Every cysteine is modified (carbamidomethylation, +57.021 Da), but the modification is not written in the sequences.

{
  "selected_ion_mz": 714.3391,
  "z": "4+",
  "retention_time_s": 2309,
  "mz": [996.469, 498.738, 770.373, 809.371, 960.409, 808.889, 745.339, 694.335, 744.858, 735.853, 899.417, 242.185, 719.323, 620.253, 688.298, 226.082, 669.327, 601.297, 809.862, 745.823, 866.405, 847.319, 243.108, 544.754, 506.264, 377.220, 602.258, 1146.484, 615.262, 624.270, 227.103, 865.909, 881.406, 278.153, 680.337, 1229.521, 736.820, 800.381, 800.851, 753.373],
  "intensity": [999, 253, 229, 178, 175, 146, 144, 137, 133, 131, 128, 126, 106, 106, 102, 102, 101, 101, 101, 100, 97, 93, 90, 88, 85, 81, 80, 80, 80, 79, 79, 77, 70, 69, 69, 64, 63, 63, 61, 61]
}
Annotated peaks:
mz,ion
278.153,y2
377.220,y3
506.264,y4
669.327,y5
770.373,y6
899.417,y7
996.469,y8
498.738,y8++
242.185,b2
544.754,b9++
601.297,b10++
694.335,b11++
744.858,b12++
808.889,b13++
865.909,b14++
881.406,y7-H2O
735.853,b12-H2O++
800.381,b13-NH3++
227.103,PE internal
243.108,QN internal
620.253,PETYE internal
719.323,PETYEV internal
866.405,b14++ iso1
Candidates:
1) KIPGTCMYHIWTQNQPETYEVMK [0.99]
Modifications: only the fixed ones | Molecular formula: C127H192N32O37S3 | Precursor error: -0.5 ppm | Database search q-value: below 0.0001 | Source protein: alpha-glucosidase (NEZAVI_LOCUS11507, A0A9P0MRX4) | Species: Nezara viridula | Neutral mass: 2853.327 Da

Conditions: Source organism: Nezara viridula. Conditions of this sample: material: salivary glands; sex and stage: mature female; extract: soluble protein extract, trypsin digest. Digestion protease: trypsin. Acquisition instrument: Q Exactive Plus.